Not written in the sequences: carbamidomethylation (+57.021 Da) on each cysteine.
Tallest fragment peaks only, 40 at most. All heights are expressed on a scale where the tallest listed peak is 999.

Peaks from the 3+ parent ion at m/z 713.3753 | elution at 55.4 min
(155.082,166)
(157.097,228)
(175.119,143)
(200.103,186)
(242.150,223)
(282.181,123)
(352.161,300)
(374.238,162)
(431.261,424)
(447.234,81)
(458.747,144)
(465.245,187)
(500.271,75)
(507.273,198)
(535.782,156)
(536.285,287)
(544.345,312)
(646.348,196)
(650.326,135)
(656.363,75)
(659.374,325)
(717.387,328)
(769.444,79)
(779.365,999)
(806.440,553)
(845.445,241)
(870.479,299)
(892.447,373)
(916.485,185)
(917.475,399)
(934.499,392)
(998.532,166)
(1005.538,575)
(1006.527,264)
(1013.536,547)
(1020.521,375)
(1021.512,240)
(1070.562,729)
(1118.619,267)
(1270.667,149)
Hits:
#1 VDHIAGGEIQLAQFDLGGGLK [90%]
Modifications: none; Theoretical neutral mass: 2137.1168 Da; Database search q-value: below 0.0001; Source protein: DUF2171 domain-containing protein (CCNA_01601, A0A0H3C7U6); Precursor neutral mass: 2137.104 Da; Residues whose order the peaks leave open: V1-H3, G18-K21
Fragment ions:
(155.082,166) (unassigned)
(157.097,228) (unassigned)
(175.119,143) (unassigned)
(200.103,186) (internal-AQ)
(242.150,223) (internal-IQ)
(282.181,123) (unassigned)
(352.161,300) (b3)
(374.238,162) (y4)
(431.261,424) (y5)
(447.234,81) (b4-H2O)
(458.747,144) (y9-H2O++)
(465.245,187) (b4)
(500.271,75) (unassigned)
(507.273,198) (unassigned)
(535.782,156) (unassigned)
(536.285,287) (b5)
(544.345,312) (y6)
(646.348,196) (unassigned)
(650.326,135) (b7)
(656.363,75) (unassigned)
(659.374,325) (y7)
(717.387,328) (unassigned)
(769.444,79) (unassigned)
(779.365,999) (b8)
(806.440,553) (y8)
(845.445,241) (unassigned)
(870.479,299) (unassigned)
(892.447,373) (b9)
(916.485,185) (y9-H2O)
(917.475,399) (y9-NH3)
(934.499,392) (y9)
(998.532,166) (unassigned)
(1005.538,575) (y10)
(1006.527,264) (unassigned)
(1013.536,547) (unassigned)
(1020.521,375) (unassigned)
(1021.512,240) (unassigned)
(1070.562,729) (unassigned)
(1118.619,267) (y11)
(1270.667,149) (unassigned)

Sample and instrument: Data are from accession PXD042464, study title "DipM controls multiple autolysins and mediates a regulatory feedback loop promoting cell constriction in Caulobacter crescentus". The origin of the sample is Caulobacter vibrioides. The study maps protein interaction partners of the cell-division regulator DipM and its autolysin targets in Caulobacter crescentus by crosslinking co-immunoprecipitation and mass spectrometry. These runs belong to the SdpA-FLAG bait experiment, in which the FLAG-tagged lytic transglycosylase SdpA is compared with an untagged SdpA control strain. Formaldehyde-crosslinked cells grown in M2G with xylose were lysed (French press, Triton X-100), anti-FLAG magnetic bead pull-down, on-bead trypsin digestion, C18 cleanup, LC-MS/MS on Q Exactive Plus. Recorded for this sample: strain: NA1000 derivative; material: cells; extract: anti-FLAG co-immunoprecipitation after formaldehyde crosslinking. The protease here was trypsin. MS instrument: Q Exactive Plus | fragmentation: HCD.